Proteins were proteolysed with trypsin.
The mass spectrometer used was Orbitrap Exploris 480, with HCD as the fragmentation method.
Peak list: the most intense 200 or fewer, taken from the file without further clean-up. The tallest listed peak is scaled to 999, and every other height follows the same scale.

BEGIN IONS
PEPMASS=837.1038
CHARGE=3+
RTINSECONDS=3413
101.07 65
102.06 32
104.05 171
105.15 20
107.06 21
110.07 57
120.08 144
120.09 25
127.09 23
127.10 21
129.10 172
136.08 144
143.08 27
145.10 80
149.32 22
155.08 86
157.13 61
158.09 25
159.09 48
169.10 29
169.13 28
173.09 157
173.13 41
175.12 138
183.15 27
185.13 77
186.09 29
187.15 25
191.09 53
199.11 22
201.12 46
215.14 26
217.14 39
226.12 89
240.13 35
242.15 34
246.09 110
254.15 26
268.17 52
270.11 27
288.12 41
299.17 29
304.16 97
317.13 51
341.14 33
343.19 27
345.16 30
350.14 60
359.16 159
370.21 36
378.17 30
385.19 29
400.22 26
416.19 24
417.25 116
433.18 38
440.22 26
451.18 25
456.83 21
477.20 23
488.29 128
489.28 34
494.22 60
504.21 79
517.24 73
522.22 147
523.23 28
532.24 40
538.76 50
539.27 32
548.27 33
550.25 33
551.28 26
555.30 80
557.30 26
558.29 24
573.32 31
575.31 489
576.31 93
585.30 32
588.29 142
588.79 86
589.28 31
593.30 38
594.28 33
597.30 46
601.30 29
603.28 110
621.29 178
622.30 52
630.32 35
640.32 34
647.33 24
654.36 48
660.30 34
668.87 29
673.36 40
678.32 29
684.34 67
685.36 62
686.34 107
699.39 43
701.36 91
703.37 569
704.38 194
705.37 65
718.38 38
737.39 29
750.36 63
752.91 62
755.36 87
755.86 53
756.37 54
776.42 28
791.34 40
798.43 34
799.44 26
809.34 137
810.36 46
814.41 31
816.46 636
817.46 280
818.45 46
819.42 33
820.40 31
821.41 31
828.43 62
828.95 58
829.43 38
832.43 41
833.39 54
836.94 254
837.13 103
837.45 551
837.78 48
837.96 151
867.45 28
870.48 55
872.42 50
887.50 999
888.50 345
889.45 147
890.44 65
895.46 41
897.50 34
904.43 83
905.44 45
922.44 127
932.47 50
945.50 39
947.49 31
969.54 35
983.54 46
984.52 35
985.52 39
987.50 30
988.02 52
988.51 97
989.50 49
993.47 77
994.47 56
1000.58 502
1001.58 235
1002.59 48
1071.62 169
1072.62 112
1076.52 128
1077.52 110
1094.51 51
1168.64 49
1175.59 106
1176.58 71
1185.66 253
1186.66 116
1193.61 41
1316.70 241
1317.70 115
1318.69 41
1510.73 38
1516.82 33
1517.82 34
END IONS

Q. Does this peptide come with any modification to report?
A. No.

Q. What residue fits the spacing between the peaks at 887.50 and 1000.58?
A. The separation is 113.08, consistent with leucine or isoleucine (L/I) at residue mass 113.08.

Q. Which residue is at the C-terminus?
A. Arginine, symbol R.

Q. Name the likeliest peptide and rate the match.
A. ATADYVGMLATVMNALALQSALER
How sure: high

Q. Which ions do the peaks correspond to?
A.
ion	m/z
imm. Q	101.07
imm. E	102.06
imm. M	104.05
imm. Y	136.08
a(2)	145.10
b(2)-H2O	155.08
int(LA-CO)	157.13
y(1)-NH3	158.09
b(2)	173.09
int(TV-CO)	173.13
y(1)	175.12
int(LA)	185.13
int(NA)	186.09
int(TV)	201.12
b(3)-H2O	226.12
int(LQ)	242.15
int(MN)	246.09
int(TAD-H2O)	270.11
int(TAD)	288.12
int(NAL)	299.17
y(2)	304.16
int(MNA)	317.13
b(4)-H2O	341.14
int(ADY)	350.14
b(4)	359.16
int(NALA)	370.21
int(DYV)	378.17
y(3)-NH3	400.22
int(VMNA)	416.19
y(3)	417.25
int(TADY)	451.18
y(4)	488.29
a(5)	494.22
b(5)-H2O	504.21
b(5)	522.22
b(5) 13C	523.23
y(5)-H2O	557.30
y(5)-NH3	558.29
y(5)	575.31
a(6)	593.30
b(6)-H2O	603.28
b(6)	621.29
b(6) 13C	622.30
b(7)-H2O	660.30
b(7)	678.32
y(6)-H2O	685.36
y(6)-NH3	686.34
y(6)	703.37
y(6) 13C	704.38
b(8)-H2O	791.34
b(8)	809.34
y(7)	816.46
y(7) 13C	817.46
y(8)-NH3	870.48
y(8)	887.50
y(8) 13C	888.50
b(9)-H2O	904.43
b(9)-H2O 13C	905.44
b(9)	922.44
b(10)	993.47
b(10) 13C	994.47
y(9)	1000.58
y(9) 13C	1001.58
y(9) 13C2	1002.59
y(10)	1071.62
y(10) 13C	1072.62
b(11)-H2O	1076.52
b(11)-H2O 13C	1077.52
b(11)	1094.51
y(11)-NH3	1168.64
b(12)-H2O	1175.59
y(11)	1185.66
y(11) 13C	1186.66
y(12)	1316.70
y(12) 13C	1317.70
y(14)	1516.82
y(14) 13C	1517.82

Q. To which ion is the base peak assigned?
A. m/z 887.50 represents y(8), namely the last 8 residues (ALQSALER), charge 1+.